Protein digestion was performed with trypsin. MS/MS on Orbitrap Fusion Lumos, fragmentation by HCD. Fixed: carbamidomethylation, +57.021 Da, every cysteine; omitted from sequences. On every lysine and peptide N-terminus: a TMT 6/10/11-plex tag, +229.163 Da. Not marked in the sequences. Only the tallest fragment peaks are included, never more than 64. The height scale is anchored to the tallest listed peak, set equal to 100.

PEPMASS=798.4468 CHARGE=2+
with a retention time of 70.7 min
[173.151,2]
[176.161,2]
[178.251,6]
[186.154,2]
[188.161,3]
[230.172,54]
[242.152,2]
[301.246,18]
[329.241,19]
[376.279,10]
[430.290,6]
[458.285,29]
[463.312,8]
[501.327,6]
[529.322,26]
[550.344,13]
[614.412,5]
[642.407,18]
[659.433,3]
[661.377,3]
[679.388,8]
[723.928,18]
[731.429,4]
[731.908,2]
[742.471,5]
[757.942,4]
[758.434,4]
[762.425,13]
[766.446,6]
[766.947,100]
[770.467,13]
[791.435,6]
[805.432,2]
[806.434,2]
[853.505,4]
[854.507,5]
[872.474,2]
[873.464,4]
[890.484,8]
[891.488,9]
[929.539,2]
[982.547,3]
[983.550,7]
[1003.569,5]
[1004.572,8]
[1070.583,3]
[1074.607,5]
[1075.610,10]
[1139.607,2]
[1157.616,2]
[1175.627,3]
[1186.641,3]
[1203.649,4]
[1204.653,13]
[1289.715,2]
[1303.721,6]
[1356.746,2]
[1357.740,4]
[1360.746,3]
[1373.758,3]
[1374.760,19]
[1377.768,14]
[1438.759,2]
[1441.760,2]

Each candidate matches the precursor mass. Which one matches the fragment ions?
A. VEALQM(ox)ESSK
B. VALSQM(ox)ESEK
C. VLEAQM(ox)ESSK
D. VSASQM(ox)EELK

A (VEALQM(ox)ESSK).

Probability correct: 99%
Interpreted peaks: 230.172 is tag ion, 458.285 is b(2), 529.322 is b(3), 329.241 is b(1), 642.407 is b(4), 301.246 is a(1), 762.425 is y(5)-64, 550.344 is y(3), 770.467 is b(5), 376.279 is y(1), 891.488 is y(6)-64 13C, 679.388 is y(4), 463.312 is y(2), 890.484 is y(6)-64, 501.327 is a(3), 766.446 is precursor-64^2, 430.290 is a(2), 614.412 is a(4), 1074.607 is y(8)-64, 742.471 is a(5), 1003.569 is y(7)-64, 1203.649 is y(9)-64, 853.505 is b(6)-64, 982.547 is b(7)-64, 661.377 is y(4)-18